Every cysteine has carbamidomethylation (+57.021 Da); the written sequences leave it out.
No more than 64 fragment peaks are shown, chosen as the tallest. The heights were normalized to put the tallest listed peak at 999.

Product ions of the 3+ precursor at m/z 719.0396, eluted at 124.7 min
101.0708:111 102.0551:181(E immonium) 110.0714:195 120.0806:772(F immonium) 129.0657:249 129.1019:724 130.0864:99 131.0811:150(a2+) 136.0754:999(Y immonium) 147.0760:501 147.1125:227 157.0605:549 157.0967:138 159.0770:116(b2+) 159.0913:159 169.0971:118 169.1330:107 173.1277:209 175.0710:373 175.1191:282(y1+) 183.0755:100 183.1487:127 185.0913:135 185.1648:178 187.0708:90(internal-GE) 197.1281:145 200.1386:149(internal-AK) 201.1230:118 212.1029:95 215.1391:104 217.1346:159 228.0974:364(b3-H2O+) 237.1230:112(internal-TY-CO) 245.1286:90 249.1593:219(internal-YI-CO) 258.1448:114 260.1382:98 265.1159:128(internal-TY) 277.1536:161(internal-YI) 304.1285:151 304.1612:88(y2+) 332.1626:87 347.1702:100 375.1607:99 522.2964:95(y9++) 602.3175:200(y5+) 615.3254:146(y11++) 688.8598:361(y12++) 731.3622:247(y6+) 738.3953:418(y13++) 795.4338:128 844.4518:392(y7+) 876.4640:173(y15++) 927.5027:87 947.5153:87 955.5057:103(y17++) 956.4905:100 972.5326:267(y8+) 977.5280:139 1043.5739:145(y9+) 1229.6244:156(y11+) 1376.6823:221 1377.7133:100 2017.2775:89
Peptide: SASGTYIVFGEAKLENLAER
Reliability: secure, 99%
Next best: none found
PTMs: none; Formula: C95H151N25O32; Calculated monoisotopic mass: 2154.0957 Da; Precursor error: +0.6 ppm; Observed mass: 2154.097 Da; Order not shown by the fragments: S1-A2, G4-T5, Y6-I7, G10-E11, N16-A18

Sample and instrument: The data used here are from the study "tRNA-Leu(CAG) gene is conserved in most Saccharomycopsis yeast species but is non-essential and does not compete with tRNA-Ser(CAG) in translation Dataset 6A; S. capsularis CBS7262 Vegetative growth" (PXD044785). Organism of origin: Saccharomycopsis capsularis. Conditions of this sample: strain: CBS7262; material: cells; time: vegetative growth, 3 days; medium: YPD agar. Cleaved with trypsin. MS instrument: Q Exactive | fragmentation: HCD.